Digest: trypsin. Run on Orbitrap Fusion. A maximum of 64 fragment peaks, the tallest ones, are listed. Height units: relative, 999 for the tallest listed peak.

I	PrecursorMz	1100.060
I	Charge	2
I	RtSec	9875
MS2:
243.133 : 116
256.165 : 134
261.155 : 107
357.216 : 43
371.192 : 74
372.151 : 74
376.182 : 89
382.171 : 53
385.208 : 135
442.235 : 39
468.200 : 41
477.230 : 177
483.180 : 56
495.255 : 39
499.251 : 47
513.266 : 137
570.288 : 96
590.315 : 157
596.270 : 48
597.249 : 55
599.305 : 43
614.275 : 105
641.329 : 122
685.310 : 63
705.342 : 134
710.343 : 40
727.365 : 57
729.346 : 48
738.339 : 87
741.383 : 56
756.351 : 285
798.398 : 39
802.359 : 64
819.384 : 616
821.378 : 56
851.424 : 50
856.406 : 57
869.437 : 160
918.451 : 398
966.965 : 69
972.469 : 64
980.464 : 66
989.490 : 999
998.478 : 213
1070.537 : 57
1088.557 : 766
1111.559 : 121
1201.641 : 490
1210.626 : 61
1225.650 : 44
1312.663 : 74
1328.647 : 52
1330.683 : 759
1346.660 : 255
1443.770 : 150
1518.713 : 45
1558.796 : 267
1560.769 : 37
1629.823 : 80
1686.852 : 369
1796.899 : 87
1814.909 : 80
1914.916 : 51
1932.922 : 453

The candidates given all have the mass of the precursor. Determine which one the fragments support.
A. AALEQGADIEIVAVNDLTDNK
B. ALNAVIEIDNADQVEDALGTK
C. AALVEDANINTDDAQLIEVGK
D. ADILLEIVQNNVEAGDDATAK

Answer: A

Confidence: near certain, 99%
Fragment assignments: 243.133 -> int(LE), 256.165 -> b3, 261.155 -> y2, 371.192 -> int(LEQ), 372.151 -> int(QGAD), 376.182 -> y3, 385.208 -> b4, 477.230 -> y4, 495.255 -> b5-H2O, 513.266 -> b5, 570.288 -> b6, 590.315 -> y5, 641.329 -> b7, 705.342 -> y6, 738.339 -> b8-H2O, 756.351 -> b8, 802.359 -> y7-NH3, 819.384 -> y7, 851.424 -> b9-H2O, 869.437 -> b9, 918.451 -> y8, 980.464 -> b10-H2O, 989.490 -> y9, 998.478 -> b10, 1070.537 -> y10-H2O, 1088.557 -> y10, 1111.559 -> b11, 1201.641 -> y11, 1210.626 -> b12, 1312.663 -> y12-H2O, 1330.683 -> y12, 1443.770 -> y13, 1558.796 -> y14, 1629.823 -> y15, 1686.852 -> y16, 1796.899 -> y17-H2O, 1814.909 -> y17